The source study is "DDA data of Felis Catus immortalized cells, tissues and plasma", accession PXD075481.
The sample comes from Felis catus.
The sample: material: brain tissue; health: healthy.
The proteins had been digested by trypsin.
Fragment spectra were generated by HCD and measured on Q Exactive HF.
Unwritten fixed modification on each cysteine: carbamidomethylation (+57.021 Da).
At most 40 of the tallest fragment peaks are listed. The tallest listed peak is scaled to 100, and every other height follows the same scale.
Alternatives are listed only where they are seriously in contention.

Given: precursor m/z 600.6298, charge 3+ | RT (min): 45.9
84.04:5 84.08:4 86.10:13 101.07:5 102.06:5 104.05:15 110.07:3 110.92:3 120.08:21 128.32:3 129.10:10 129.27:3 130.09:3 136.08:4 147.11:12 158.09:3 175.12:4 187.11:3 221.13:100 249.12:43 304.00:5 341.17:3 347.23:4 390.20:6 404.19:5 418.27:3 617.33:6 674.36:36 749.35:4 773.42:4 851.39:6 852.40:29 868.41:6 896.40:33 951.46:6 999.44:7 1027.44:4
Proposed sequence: RSYVSSSEMVGGGLASGR (90%)
PTMs: none
Monoisotopic mass: 1798.8632 Da
Mass error: +2.4 ppm
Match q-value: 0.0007
Protein: Glial fibrillary acidic protein (GFAP, A0ABI7WV05)
Position in protein: 12-29
Ions assigned: 84.04 [imm E-H2O], 86.10 [imm L/I], 102.06 [imm E], 104.05 [imm M], 136.08 [imm Y], 158.09 [y1-NH3], 175.12 [y1], 390.20 [y4], 617.33 [y7], 674.36 [y8], 749.35 [b7-H2O], 773.42 [y9], 868.41 [a8], 896.40 [b8], 999.44 [a9], 1027.44 [b9]